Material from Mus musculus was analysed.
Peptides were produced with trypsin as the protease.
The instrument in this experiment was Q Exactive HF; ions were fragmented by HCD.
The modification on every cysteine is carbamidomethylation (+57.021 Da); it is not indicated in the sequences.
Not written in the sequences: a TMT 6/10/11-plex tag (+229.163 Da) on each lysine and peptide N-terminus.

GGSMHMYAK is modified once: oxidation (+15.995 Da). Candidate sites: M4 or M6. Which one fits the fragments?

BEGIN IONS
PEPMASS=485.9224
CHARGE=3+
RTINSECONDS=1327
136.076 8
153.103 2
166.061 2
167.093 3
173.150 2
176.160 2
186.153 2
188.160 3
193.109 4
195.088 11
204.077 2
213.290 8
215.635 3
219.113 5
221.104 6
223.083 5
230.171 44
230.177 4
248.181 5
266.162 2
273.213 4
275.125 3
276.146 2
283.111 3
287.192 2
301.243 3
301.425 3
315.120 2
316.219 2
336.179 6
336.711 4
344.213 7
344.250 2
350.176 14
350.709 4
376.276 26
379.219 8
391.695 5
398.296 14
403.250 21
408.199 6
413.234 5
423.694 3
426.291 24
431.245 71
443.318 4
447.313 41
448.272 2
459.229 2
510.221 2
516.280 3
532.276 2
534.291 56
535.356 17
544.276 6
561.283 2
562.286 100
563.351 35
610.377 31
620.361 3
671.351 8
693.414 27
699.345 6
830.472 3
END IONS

The site is M6, and the peptide is written GGSMHM[+15.9949]YAK. M6 accounts for b5++ at 350.176, b4 at 562.286 and b5 at 699.345, which M4 cannot do.

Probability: 0.99
Peaks accounted for: imm Y 136.076, cleaved tag 230.171, b1 287.192, a2 316.219, b2 344.213, b5++ 350.176, y1 376.276, a3 403.250, b3-H2O 413.234, b6++ 423.694, b3 431.245, y2 447.313, a4 534.291, b4-H2O 544.276, b4 562.286, y3 610.377, a5 671.351, y4-CH4SO 693.414, b5 699.345, y5-CH4SO 830.472